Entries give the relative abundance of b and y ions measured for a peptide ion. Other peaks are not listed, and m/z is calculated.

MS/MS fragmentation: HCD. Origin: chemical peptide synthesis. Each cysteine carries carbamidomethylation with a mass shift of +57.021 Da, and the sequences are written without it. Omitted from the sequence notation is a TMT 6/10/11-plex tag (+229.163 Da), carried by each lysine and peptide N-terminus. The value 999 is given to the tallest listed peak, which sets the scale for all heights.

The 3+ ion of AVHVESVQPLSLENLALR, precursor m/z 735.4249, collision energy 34
175.119 92 "y1"
269.171 459 "b3^2+"
288.203 34 "y2"
301.207 46 "b1"
318.705 253 "b4^2+"
359.240 69 "y3"
383.226 792 "b5^2+"
400.276 218 "b2"
426.742 999 "b6^2+"
458.267 23 "y8^2+"
472.324 46 "y4"
476.277 138 "b7^2+"
537.335 586 "b3"
540.306 436 "b8^2+"
563.335 103 "y10^2+"
586.367 138 "y5"
588.832 34 "b9^2+"
636.403 172 "b4"
715.410 138 "y6"
765.446 138 "b5"
828.494 115 "y7"
834.470 69 "y15^2+"
852.478 115 "b6"
915.526 356 "y8"
951.546 115 "b7"
952.534 80 "y17^2+"
1028.610 103 "y9"
1079.605 115 "b8"
1125.663 884 "y10"
1253.721 103 "y11"
1439.822 11 "y13"

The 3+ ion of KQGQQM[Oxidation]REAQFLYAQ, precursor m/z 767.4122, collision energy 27
147.076 999 "y1"
218.114 846 "y2"
294.218 28 "b1^2+"
358.247 28 "b2^2+"
381.177 291 "y3"
450.787 28 "b4^2+"
494.261 42 "y4"
514.816 28 "b5^2+"
587.428 14 "b1"
666.385 14 "b7^2+"
730.906 42 "b8^2+"
766.424 69 "b9^2+"
830.454 180 "b10^2+"
903.988 277 "b11^2+"
960.530 666 "b12^2+"
1042.062 596 "b13^2+"
1077.580 375 "b14^2+"

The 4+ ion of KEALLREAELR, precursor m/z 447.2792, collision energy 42
175.119 949 "y1"
288.203 999 "y2"
294.218 100 "b1^2+"
358.739 679 "b2^2+"
387.217 20 "y6^2+"
390.597 100 "b6^3+"
394.258 849 "b3^2+"
417.246 110 "y3"
433.611 80 "b7^3+"
443.759 40 "y7^2+"
450.800 470 "b4^2+"
457.290 110 "b8^3+"
488.283 260 "y4"
500.301 110 "y8^2+"
507.342 160 "b5^2+"
535.819 100 "y9^2+"
537.999 40 "b10^3+"
617.325 250 "y5"
716.471 40 "b2"
787.508 30 "b3"

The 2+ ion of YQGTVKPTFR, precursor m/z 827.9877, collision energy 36
175.119 999 "y1"
322.187 100 "y2"
393.234 569 "b1"
520.288 480 "y4"
521.292 529 "b2"
567.845 120 "y8^2+"
568.347 330 "b6^2+"
578.314 100 "b3"
631.875 90 "y9^2+"
667.398 140 "b8^2+"
679.361 220 "b4"
740.932 260 "b9^2+"
778.430 170 "b5"
877.546 200 "y5"
976.614 170 "y6"
1077.662 170 "y7"
1134.683 549 "y8"
1135.688 579 "b6"
1262.742 599 "y9"
1480.856 260 "b9"

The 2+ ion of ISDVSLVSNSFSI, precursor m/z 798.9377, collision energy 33
219.134 150 "y2"
343.254 70 "b1"
366.202 110 "y3"
545.313 160 "b3"
644.382 200 "b4"
731.414 500 "b5"
844.498 999 "b6"
943.566 889 "b7"
1030.598 220 "b8"
1144.641 120 "b9"
1231.673 70 "b10"

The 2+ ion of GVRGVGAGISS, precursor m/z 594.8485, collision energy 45
106.050 260 "y1"
193.082 589 "y2"
287.192 160 "b1"
378.240 130 "b6^2+"
386.260 230 "b2"
413.758 250 "b7^2+"
442.269 999 "b8^2+"
498.811 120 "b9^2+"
542.327 120 "b10^2+"
599.383 30 "b4"
755.473 90 "b6"
826.510 110 "b7"
883.531 749 "b8"

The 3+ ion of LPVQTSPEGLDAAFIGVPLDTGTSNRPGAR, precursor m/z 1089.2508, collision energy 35
175.119 160 "y1"
246.156 20 "y2"
278.669 10 "y5^2+"
335.691 10 "y6^2+"
343.254 999 "b1"
379.207 10 "y7^2+"
400.230 310 "y4"
440.307 60 "b2"
458.241 20 "y9^2+"
508.765 759 "y10^2+"
539.375 180 "b3"
556.331 20 "y5"
566.279 30 "y11^2+"
667.434 220 "b4"
671.347 230 "y13^2+"
720.881 40 "y14^2+"
749.392 50 "y15^2+"
757.406 10 "y7"
768.482 170 "b5"
805.934 40 "y16^2+"
855.514 440 "b6"
879.468 20 "y17^2+"
914.987 20 "y18^2+"
915.476 70 "y9"
950.505 230 "y19^2+"
1008.019 20 "y20^2+"
1016.523 290 "y10"
1064.561 10 "y21^2+"
1081.609 80 "b8"
1093.072 40 "y22^2+"
1131.550 20 "y11"
1138.631 70 "b9"
1249.635 20 "y25^2+"
1251.715 50 "b10"
1300.159 10 "y26^2+"
1341.687 160 "y13"
1366.742 90 "b11"
1437.779 60 "b12"
1440.755 50 "y14"
1497.777 50 "y15"
1508.816 50 "b13"
1510.798 50 "b28^2+"
1546.317 10 "b29^2+"
1610.861 20 "y16"
1655.884 30 "b14"
1768.968 10 "b15"
1900.004 20 "y19"
1925.058 10 "b17"

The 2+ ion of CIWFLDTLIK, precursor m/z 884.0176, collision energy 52
376.276 160 "y1"
390.201 999 "b1"
489.360 60 "y2"
503.285 280 "b2"
602.444 20 "y3"
689.364 130 "b3"
703.492 10 "y4"
836.433 40 "b4"
1064.544 20 "b6"

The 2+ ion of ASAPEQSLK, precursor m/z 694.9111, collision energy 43
301.207 599 "b1"
376.276 929 "y1"
388.239 999 "b2"
459.276 639 "b3"
465.777 20 "y6^2+"
489.360 220 "y2"
556.329 10 "b4"
576.392 250 "y3"
685.372 170 "b5"
704.450 160 "y4"
813.430 120 "b6"
833.493 50 "y5"
900.462 90 "b7"
930.546 320 "y6"
1001.583 50 "y7"
1013.547 30 "b8"
1088.615 50 "y8"

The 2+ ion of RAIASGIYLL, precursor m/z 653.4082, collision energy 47
132.102 110 "y1"
245.186 150 "y2"
364.734 220 "b5^2+"
386.271 250 "b1"
393.245 859 "b6^2+"
449.787 170 "b7^2+"
457.308 70 "b2"
531.319 20 "b8^2+"
570.393 50 "b3"
641.430 70 "b4"
728.462 120 "b5"
785.483 999 "b6"
898.567 200 "b7"
1061.630 30 "b8"

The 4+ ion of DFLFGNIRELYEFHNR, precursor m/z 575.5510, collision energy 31
175.119 120 "y1"
213.614 439 "y3^2+"
287.148 599 "y4^2+"
289.162 359 "y2"
345.197 160 "b1"
351.670 40 "y5^2+"
426.221 719 "y3"
433.201 40 "y6^2+"
492.266 799 "b2"
516.595 40 "y12^3+"
565.618 120 "y13^3+"
573.289 559 "y4"
596.837 40 "b8^2+"
605.350 919 "b3"
632.315 80 "y9^2+"
661.359 399 "b9^2+"
688.857 80 "y10^2+"
702.332 320 "y5"
717.901 719 "b10^2+"
745.879 160 "y11^2+"
752.418 80 "b4"
774.389 839 "y12^2+"
799.432 559 "b11^2+"
809.440 80 "b5"
847.924 599 "y13^2+"
863.954 999 "b12^2+"
904.466 40 "y14^2+"
923.482 80 "b6"
937.488 200 "b13^2+"

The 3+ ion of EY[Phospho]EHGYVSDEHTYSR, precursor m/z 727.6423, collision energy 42
175.119 170 "y1"
262.151 60 "y2"
332.164 20 "y5^2+"
359.213 140 "b1"
425.214 100 "y3"
434.676 999 "b4^2+"
463.186 719 "b5^2+"
497.715 10 "y8^2+"
526.262 140 "y4"
544.718 80 "b6^2+"
594.252 20 "b7^2+"
602.242 160 "b2"
663.321 190 "y5"
695.282 30 "b9^2+"
731.285 380 "b3"
792.363 210 "y6"
868.344 50 "b4"
907.390 70 "y7"
925.365 50 "b5"
994.422 230 "y8"
1088.429 20 "b6"
1093.491 110 "y9"
1256.554 40 "y10"
1313.576 80 "y11"

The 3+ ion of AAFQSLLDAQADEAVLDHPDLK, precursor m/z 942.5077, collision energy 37
301.207 90 "b1"
351.223 60 "y4^2+"
372.244 120 "b2"
376.276 210 "y1"
419.753 80 "y5^2+"
477.266 30 "y6^2+"
489.360 420 "y2"
519.313 140 "b3"
533.808 50 "y7^2+"
583.343 30 "y8^2+"
604.387 120 "y3"
618.861 20 "y9^2+"
647.371 200 "b4"
683.382 40 "y10^2+"
701.440 999 "y4"
734.403 280 "b5"
740.896 20 "y11^2+"
776.414 20 "y12^2+"
838.498 190 "y5"
847.488 320 "b6"
875.962 20 "y14^2+"
953.525 130 "y6"
960.572 200 "b7"
1063.042 10 "b18^2+"
1066.609 120 "y7"
1075.599 300 "b8"
1146.636 160 "b9"
1165.678 70 "y8"
1236.715 30 "y9"
1274.694 80 "b10"
1345.731 30 "b11"
1365.758 20 "y10"
1460.758 40 "b12"
1480.785 30 "y11"
1551.822 20 "y12"
1589.801 20 "b13"
1660.838 30 "b14"
1988.017 10 "b17"